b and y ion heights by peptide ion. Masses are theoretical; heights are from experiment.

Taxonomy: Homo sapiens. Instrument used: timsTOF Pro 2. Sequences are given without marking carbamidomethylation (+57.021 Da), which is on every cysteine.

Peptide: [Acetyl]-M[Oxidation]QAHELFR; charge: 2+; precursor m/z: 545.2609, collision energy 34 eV
701.373|999 = y5+
564.314|965 = y4+
900.469|766 = y7+
435.271|613 = y3+
772.410|585 = y6+
526.208|392 = b4+
322.187|386 = y2+
318.112|284 = b2+
389.149|284 = b3+
655.250|193 = b5+

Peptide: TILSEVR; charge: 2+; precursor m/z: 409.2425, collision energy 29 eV
603.346|999 = y5+
544.298|470 = b5+
403.230|440 = y3+
490.262|252 = y4+
716.430|218 = y6+
215.139|184 = b2+

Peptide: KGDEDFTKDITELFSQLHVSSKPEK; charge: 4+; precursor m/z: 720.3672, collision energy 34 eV
518.733|999 = b9++
575.275|787 = b10++
693.872|748 = y12++
456.251|661 = y8++
1053.013|615 = b18++
746.862|609 = b13++
750.414|522 = y13++
301.151|490 = b3+
979.515|490 = y17++
690.320|483 = b12++
814.936|470 = y14++
692.289|450 = b6+
793.336|437 = b7+
675.367|410 = y6+
865.460|410 = y15++
774.436|324 = y7+
911.495|318 = y8+
921.431|258 = b8+
430.193|73 = b4+

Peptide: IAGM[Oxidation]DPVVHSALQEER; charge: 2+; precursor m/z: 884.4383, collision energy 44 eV
832.416|999 = y7+
601.265|822 = b6+
433.204|790 = y3+
504.212|774 = b5+
389.185|548 = b4+
1068.543|491 = y9+
674.347|459 = y5+
936.461|451 = b9+
1264.664|443 = y11+
969.475|387 = y8+
1464.715|306 = b14+
1593.758|306 = b15+
1094.530|185 = b11+

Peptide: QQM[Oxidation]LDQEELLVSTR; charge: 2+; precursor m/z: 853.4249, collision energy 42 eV
575.351|999 = y5+
1189.606|963 = y10+
1449.725|927 = y12+
462.267|915 = y4+
1074.579|831 = y9+
1131.499|698 = b9+
363.199|650 = y3+
688.435|650 = y6+
1343.651|602 = b11+
1302.690|566 = y11+
632.271|518 = b5+
1430.683|470 = b12+
946.520|253 = y8+
817.478|108 = y7+